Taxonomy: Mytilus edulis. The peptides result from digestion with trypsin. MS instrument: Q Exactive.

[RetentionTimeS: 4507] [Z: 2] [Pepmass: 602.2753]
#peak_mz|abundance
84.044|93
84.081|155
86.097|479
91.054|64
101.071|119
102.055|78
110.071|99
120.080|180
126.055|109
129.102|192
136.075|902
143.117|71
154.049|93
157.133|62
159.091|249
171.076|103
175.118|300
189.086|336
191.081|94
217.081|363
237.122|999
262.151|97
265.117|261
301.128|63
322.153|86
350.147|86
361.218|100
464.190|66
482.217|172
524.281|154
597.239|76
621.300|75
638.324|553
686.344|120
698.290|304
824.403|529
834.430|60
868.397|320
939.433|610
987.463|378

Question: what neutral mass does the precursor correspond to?
1202.536 Da, i.e. (m/z − 1.00728) × 2.

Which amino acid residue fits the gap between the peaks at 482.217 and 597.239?
The difference is 115.022, which corresponds to aspartate (D), residue mass 115.027.

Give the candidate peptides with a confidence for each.
#1 TYAGITDC(+57.02)FR	0.95

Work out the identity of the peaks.
237.122 a2+
136.075 imm(Y)
939.433 y8+
86.097 imm(L/I)
868.397 y7+
698.290 y5+
175.118 y1+
265.117 b2+
120.080 imm(F)
482.217 y3+
597.239 y4+
Looks chimeric with: SEYWNYVSR, charge 2, m/z 602.28; its peaks: b2+ 217.081, y2+ 262.151, y3+ 361.218, y4+ 524.281, y5+ 638.324, y6+ 824.403, y7+ 987.463